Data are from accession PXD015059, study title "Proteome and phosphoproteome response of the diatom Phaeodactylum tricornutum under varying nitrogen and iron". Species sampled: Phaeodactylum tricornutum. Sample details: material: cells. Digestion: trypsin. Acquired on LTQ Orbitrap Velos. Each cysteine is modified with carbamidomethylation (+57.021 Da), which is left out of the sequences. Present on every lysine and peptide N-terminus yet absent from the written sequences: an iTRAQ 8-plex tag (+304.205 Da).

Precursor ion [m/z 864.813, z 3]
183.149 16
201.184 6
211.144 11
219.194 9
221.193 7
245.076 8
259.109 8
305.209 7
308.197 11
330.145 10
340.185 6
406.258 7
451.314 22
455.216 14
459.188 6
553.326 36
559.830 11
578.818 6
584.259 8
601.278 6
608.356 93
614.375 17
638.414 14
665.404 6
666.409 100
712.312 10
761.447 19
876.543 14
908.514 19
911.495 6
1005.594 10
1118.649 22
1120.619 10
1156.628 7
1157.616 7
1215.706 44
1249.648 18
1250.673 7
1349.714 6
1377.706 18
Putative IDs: {"TFIPIEDEQPPLFFYK": "very strong"}
Molecular formula: C112[13C]14H186N24[15N]2O32; Share of listed intensity explained: 83%; Bonds covered: 13 of 15; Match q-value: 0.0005; Observed mass: 2591.417 Da
Peak labels:
m/z 183.15: IP-28 internal
m/z 211.14: IP internal
m/z 245.08: ED internal
m/z 305.21: cleaved tag
m/z 308.20: PPL internal
m/z 340.19: PIE internal
m/z 406.26: b1
m/z 451.31: y1
m/z 553.33: b2
m/z 559.83: y6^2
m/z 608.36: y7^2
m/z 614.38: y2
m/z 638.41: a3
m/z 666.41: b3
m/z 712.31: PIEDEQ internal
m/z 761.45: y3
m/z 876.54: b5
m/z 908.51: y4
m/z 1005.59: b6
m/z 1118.65: y6
m/z 1120.62: b7
m/z 1215.71: y7
m/z 1249.65: b8
m/z 1349.71: a9
m/z 1377.71: b9